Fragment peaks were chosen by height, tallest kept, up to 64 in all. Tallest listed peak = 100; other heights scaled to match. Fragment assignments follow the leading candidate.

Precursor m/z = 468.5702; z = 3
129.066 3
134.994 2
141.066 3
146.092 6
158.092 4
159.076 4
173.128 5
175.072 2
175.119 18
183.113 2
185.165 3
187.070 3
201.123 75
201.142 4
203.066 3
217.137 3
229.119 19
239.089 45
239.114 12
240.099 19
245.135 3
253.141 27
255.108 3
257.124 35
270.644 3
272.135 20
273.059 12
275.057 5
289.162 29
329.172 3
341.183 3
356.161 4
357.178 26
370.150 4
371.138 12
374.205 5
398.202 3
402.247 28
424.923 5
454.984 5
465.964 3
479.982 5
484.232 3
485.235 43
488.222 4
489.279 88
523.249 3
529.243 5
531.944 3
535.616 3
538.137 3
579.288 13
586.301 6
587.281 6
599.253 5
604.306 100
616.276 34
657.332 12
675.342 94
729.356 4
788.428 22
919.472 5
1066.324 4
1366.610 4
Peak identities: 175.119 = y1; 289.162 = y2; 402.247 = y3; 489.279 = y4; 604.306 = y5; 675.342 = y6; 788.428 = y7; 919.472 = y8; 229.119 = b2; 357.178 = b3; 485.235 = b4; 616.276 = b5; 729.356 = b6; 158.092 = y1-NH3; 272.135 = y2-NH3; 586.301 = y5-H2O; 587.281 = y5-NH3; 657.332 = y6-H2O; 329.172 = y6-H2O²⁺; 579.288 = y10-H2O²⁺; 599.253 = b5-NH3; 201.123 = a2; 159.076 = int(AD-CO); 175.072 = int(DS-CO); 187.070 = int(AD); 203.066 = int(DS); 257.124 = int(QQ)
Proposed peptide: N[+0.9840]IQQMLADSINR
Confidence in the match: confident
Theoretical neutral mass: 1402.6875 Da
Explained intensity: 75%
From protein: SH2 domain-containing protein 4A (SH2D4A, Q9H788)
Protein's organism: Homo sapiens
Order not fixed by the main ion series: N1-I2

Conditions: Sample species: Homo sapiens. Protein digestion was performed with trypsin. The experiment used HCD for fragmentation.